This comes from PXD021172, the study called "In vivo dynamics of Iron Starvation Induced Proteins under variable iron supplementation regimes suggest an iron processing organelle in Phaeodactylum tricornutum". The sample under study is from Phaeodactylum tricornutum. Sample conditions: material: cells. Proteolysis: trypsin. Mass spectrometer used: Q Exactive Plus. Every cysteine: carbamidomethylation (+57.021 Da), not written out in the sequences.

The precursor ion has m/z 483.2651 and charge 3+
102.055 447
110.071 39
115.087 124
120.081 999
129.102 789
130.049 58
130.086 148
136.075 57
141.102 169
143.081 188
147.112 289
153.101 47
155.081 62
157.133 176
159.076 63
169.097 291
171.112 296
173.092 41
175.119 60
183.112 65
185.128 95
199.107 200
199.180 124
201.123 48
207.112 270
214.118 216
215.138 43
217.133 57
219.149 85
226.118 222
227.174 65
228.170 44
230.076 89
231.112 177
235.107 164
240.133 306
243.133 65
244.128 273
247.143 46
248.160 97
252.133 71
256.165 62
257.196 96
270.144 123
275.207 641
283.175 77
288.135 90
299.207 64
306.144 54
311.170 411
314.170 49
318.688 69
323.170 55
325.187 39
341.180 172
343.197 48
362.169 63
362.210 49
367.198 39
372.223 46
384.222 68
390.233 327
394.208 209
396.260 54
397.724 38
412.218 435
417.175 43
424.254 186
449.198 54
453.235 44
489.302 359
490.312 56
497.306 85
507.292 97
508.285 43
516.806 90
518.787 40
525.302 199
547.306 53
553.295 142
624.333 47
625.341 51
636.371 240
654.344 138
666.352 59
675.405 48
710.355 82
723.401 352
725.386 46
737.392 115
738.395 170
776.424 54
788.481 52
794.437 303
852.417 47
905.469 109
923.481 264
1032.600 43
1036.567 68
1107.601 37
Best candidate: TPAAAIEASFVDKK, 99%
Formula: C65H106N16O21; Calculated monoisotopic mass: 1446.7718 Da
Fragment assignments: 120.081 [imm F]; 129.102 [y1-H2O]; 275.207 [y2]; 102.055 [imm E]; 412.218 [b5]; 311.170 [internal PAAA]; 489.302 [y4]; 723.401 [y6]; 390.233 [y3]; 240.133 [internal PAA]; 794.437 [y7]; 171.112 [a2]; 169.097 [internal PA]; 147.112 [y1]; 244.128 [internal DK]; 207.112 [internal SF-CO]; 923.481 [y8]; 636.371 [y5]; 214.118 [internal AAA]; 394.208 [b5-H2O]; 199.107 [b2]; 525.302 [b6]; 143.081 [internal AA]; 424.254 [internal PAAAI]; 157.133 [internal AI-CO]; 341.180 [b4]; 141.102 [internal PA-CO]; 235.107 [internal SF]; 130.086 [y1-NH3]; 553.295 [internal PAAAIE]; 654.344 [b7]; 115.087 [internal AA-CO]; 270.144 [b3]; 905.469 [y8-H2O]; 507.292 [b6-H2O]; 257.196 [y2-H2O]; 185.128 [internal AI]; 288.135 [internal ASF-H2O]; 497.306 [a6]; 219.149 [internal FV-CO]; 252.133 [b3-H2O]; 318.688 [y5++]; 1036.567 [y9]; 384.222 [a5]; 243.133 [internal IE]; 362.169 [internal FVD]; 159.076 [internal AS]; 256.165 [internal AAI]; 323.170 [b4-H2O]; 449.198 [internal SFVD]; 306.144 [internal ASF]; 776.424 [y7-H2O]; 625.341 [y12++]; 314.170 [internal AIE]; 343.197 [internal VDK]; 247.143 [internal FV]; 725.386 [b8]; 372.223 [y3-H2O]; 453.235 [y8-H2O++]; 215.138 [internal IE-CO]; 518.787 [y9++]; 397.724 [y7++]; 1107.601 [y10]